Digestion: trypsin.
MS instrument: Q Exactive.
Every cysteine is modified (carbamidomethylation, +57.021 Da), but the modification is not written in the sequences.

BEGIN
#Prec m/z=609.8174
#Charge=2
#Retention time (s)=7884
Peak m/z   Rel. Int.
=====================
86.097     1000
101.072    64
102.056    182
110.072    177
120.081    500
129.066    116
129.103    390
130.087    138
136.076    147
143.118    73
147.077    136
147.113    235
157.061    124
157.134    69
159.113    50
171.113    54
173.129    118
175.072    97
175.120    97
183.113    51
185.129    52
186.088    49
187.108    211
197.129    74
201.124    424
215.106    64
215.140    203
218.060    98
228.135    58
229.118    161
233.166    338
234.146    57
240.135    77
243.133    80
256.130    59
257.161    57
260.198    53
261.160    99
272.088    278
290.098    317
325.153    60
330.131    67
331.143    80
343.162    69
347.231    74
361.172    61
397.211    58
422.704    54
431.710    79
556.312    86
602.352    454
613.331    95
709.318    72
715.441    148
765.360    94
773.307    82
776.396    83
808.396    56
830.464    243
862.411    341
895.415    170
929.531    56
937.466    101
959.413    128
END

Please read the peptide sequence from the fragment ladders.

A neutral mass of 1217.620 Da follows from the precursor at m/z 609.8174 with charge 2+.

From a start of water plus a proton (19.018), the y ions read from the C-terminal end:
y1 147.113: +128.095 = K
y2 260.198: +113.085 = L/I
y3 347.231: +87.033 = S
y 602.352: +255.121 = an unresolved gap
y 715.441: +113.089 = L/I
y 830.464: +115.023 = D
y 929.531: +99.067 = V
Gap between the last y ion and the whole peptide (MH+): 289.10 = an unresolved gap

b series, read from the N-terminus, starting from a proton (1.007):
b2 175.072: +174.065 = maybe S + S
b3 290.098: +115.026 = D

That gives [174.065]DVDL[255.121]SLK; these steps do not settle the rest. Mass does not tell L from I, so L stands for either.

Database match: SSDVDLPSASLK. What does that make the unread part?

- SS: calculated 174.064, observed 174.065
- PSA: calculated 255.122, observed 255.121
The peptide's calculated mass is 1217.614 Da.

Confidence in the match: high
Matched peaks: 86.097 (imm L/I), 602.352 (y6), 129.103 (y1-18), 290.098 (b3), 272.088 (b3-18), 830.464 (y8), 147.113 (y1), 715.441 (y7), 130.087 (y1-17), 147.077 (a2), 157.061 (b2-18), 175.072 (b2), 347.231 (y3), 343.162 (int(PSAS)), 330.131 (int(DVD)), 256.130 (int(PSA)), 929.531 (y9), 260.198 (y2)